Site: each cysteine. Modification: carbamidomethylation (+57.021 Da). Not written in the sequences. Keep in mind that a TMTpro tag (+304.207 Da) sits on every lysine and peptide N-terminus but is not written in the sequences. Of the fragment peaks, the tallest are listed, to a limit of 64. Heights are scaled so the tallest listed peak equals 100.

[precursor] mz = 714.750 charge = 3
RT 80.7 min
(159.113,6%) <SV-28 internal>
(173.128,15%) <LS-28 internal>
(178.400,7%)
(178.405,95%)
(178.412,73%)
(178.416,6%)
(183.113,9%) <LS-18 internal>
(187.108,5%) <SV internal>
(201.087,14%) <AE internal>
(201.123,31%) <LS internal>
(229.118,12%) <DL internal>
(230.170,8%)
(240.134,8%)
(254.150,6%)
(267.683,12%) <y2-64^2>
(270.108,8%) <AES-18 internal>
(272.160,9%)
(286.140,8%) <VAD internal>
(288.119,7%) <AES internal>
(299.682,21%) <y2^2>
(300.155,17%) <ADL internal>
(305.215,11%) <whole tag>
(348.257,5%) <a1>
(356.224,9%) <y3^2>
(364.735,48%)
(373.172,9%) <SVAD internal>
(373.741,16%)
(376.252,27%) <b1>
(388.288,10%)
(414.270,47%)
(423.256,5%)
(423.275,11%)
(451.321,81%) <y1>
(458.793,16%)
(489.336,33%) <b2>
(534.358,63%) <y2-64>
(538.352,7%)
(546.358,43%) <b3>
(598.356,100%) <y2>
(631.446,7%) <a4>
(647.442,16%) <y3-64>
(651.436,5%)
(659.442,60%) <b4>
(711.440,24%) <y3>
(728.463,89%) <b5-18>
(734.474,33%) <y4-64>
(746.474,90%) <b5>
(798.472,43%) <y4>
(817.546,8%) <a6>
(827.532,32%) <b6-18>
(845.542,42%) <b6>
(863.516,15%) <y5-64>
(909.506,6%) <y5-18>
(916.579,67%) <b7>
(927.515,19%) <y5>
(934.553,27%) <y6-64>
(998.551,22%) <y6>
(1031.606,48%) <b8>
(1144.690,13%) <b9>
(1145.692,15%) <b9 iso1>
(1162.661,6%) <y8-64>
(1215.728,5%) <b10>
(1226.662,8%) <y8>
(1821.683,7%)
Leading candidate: AIGLSVADLAESIM[+15.9949]K (0.99)
Mods: oxidation on M14
Elemental formula: C82[13C]14H166N18[15N]4O29S
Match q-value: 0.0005
From protein: L-lactate dehydrogenase A chain (LDHA, P00338)
Cleavage: one end was not made by the enzyme
Residues the ladder does not order: none

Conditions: Sample source (organism): Homo sapiens. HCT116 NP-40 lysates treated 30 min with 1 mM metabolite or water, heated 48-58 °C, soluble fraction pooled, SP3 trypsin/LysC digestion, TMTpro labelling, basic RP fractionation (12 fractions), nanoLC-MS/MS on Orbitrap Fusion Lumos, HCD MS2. Sample conditions: strain: HCT116; material: cell lysate; extract: soluble fraction after 48-58 °C heat gradient; multiplexed treatments: water control, O-acetyl-ADP-ribose, ADP-ribose, nicotinamide, NAD, AMP (1 mM each). Digestion protease: trypsin. Run on Orbitrap Fusion Lumos, fragmented with HCD.